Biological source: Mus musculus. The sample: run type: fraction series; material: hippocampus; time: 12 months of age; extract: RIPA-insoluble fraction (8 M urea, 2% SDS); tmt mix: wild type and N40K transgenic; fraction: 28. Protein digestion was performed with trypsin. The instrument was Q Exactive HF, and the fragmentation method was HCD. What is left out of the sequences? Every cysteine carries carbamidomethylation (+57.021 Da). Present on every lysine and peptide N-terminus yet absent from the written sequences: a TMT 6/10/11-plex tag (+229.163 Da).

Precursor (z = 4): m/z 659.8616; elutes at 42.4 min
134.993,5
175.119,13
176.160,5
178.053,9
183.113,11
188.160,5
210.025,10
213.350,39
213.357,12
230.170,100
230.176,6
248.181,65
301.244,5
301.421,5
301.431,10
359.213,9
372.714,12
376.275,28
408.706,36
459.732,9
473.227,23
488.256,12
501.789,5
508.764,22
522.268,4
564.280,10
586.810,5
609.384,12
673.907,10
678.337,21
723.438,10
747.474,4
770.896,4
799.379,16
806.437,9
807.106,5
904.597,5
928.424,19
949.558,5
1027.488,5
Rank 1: EERGDEVM[+15.9949]VELAENGKK
ID confidence: secure
Mods: oxidation on M8; Monoisotopic mass: 2635.4096 Da; Precursor error: +2.9 ppm; Intensity explained: 48%; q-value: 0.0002; Protein match: Myosin-10 (Myh10, Q61879); Protein positions: 52-68; Neutral mass: 2635.417 Da; Order taken from the database: R3-D5, V7-M8, L11-E13, N14-K16
Assignments: cleaved tag (230.170), b1 (359.213), y1 (376.275), b5^2+ (408.706), b6^2+ (473.227), b2 (488.256), y7^2+ (609.384), y8^2+ (673.907), y9^2+ (723.438), b5-NH3 (799.379), y4 (904.597), b6-NH3 (928.424), b7-NH3 (1027.488)